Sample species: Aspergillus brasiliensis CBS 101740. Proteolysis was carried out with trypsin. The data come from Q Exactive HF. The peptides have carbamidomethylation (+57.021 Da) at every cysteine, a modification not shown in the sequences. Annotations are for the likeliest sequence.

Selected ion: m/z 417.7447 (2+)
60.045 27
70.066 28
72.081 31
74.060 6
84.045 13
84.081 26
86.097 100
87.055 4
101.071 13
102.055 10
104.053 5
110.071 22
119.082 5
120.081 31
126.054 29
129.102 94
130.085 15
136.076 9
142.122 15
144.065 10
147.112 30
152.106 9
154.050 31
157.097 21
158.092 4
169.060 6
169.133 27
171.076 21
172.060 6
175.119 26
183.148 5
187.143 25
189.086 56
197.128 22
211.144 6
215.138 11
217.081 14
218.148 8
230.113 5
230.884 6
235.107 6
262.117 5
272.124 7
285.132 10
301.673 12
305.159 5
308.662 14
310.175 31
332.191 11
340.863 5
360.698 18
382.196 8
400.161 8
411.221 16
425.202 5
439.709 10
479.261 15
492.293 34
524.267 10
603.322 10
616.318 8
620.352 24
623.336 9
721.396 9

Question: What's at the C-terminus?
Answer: Arginine, R.

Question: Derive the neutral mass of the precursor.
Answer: It comes to 833.475 Da, via (m/z − 1.00728) × 2.

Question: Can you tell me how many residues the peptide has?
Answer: Its length is 7 residues.

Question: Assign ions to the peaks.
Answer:
- immonium L/I, 86.097
- y4+, 492.293
- immonium F, 120.081
- y1+, 175.119
- a2+, 187.143
- y5+, 620.352
- b2-H2O+, 197.128
- immonium Q-NH3, 84.045
- immonium Q, 101.071
- b2+, 215.138
- y5-NH3+, 603.322
- y6+, 721.396
- immonium T, 74.060
- y2-NH3+, 305.159
- y1-NH3+, 158.092

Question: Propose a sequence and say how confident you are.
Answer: LTQGLFR (strong, 95%)

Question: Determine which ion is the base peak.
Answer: mz=86.097; ion=immonium L/I; description=the immonium ion of leucine or isoleucine

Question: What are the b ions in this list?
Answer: b2.

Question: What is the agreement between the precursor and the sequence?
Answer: The m/z should be 417.7452 in theory, so the error is -1.3 ppm.

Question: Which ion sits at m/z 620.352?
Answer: At m/z 620.352: y5+, corresponding to the last 5 residues (QGLFR), charge 1+.